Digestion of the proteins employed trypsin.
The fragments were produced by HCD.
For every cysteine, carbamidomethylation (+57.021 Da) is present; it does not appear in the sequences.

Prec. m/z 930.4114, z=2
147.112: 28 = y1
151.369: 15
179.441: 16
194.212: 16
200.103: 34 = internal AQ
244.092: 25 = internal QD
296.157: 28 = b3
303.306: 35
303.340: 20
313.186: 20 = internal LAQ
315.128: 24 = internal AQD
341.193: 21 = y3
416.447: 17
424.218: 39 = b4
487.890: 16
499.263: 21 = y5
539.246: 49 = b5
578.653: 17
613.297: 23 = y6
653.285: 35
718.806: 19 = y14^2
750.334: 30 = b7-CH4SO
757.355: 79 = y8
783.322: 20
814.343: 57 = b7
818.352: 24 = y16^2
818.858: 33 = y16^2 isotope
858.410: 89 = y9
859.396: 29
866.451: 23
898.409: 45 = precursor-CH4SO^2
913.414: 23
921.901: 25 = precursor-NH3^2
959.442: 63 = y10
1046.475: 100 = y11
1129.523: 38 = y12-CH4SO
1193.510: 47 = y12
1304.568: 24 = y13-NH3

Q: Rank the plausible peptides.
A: [-17.0265]-QLAQDQM[+15.9949]STTGSNSAGHK
Certainty: firm

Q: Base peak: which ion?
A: Ion y11 is the peak at m/z 1046.475: the last 11 residues (STTGSNSAGHK), charge 1+.

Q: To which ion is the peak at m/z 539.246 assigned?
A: m/z 539.246 = b5; the first 5 residues (QLAQD), charge 1+.

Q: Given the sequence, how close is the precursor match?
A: The error is -1.8 ppm, given a calculated m/z of 930.4131.